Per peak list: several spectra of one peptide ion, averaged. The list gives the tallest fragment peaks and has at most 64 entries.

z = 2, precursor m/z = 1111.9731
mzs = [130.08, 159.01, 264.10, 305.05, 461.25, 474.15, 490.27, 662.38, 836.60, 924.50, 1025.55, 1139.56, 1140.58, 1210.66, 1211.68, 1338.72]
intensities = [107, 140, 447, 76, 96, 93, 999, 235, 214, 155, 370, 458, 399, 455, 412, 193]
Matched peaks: y4 at 490.27, y6 +TA at 662.38, y8 +SS at 836.60, y11 +DTS at 1139.56, y12 +A at 1210.66, y13 +Q at 1338.72, immonium W at 159.01, y11 iso1 at 1140.58, y12 iso1 at 1211.68
Interpretation: YWSSS(+79.97)PPQADTSSSTAPFAR
Confidence: 0.55
Also possible: YWSS(+79.97)SPPQADTSSSTAPFAR (confidence 0.20); YWS(+79.97)SSPPQADTSSSTAPFAR (confidence 0.15)
Localization is not certain.

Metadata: Organism: Zea mays. Fragmentation = HCD. MS2 resolution: low (0.5 m/z tolerance).